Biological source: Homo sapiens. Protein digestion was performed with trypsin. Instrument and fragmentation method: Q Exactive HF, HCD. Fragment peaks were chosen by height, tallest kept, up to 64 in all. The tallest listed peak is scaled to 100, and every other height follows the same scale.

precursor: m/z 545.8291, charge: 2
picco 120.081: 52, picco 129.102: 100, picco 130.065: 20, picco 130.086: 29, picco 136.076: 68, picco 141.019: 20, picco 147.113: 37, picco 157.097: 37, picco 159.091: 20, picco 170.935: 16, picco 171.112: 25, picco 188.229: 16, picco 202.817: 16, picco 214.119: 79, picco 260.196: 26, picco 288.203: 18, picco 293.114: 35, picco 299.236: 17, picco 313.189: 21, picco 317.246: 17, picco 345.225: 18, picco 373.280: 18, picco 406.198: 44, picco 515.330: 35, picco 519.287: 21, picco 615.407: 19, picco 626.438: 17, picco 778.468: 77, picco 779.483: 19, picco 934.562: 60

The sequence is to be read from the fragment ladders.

The precursor ion (m/z 545.8291, charge 2+) has a neutral mass of 1089.644 Da.

y ions read from the C-terminal end; the starting point is water plus a proton (19.018):
y1 147.113: +128.095 = K
y2 260.196: +113.083 = L/I
y3 373.280: +113.084 = L/I
y5 615.407: +242.127 = a mass that would fit E + L/I, or K + N
y6 778.468: +163.061 = Y
y? 934.562: +156.094 = a mass that would fit R, or G + V
Between the last y ion and the whole peptide (MH+): 156.09 = a mass that would fit R, or G + V

Starting from a proton (1.007), the b series reads from the N-terminus:
b? 157.097: +156.090 = a mass that would fit R, or G + V
b? 214.119: +57.022 = G
b? 313.189: +99.070 = V

Partial sequence: [156.090]GVY[242.127]LLK. Any L could be I.

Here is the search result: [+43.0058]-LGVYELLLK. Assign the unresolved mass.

[+43.0058]-L accounts for the 156.090 gap (calc. 156.090).
EL accounts for the 242.127 gap (calc. 242.127).
Total: 1089.643 Da calculated, 1089.644 Da from the precursor.

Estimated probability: 0.90
Ion assignments:
  129.102 a1
  130.086 y1-NH3
  136.076 imm Y
  147.113 y1
  157.097 b1
  214.119 b2
  260.196 y2
  293.114 internal YE
  313.189 b3
  373.280 y3
  406.198 internal YEL
  615.407 y5
  778.468 y6
  934.562 y8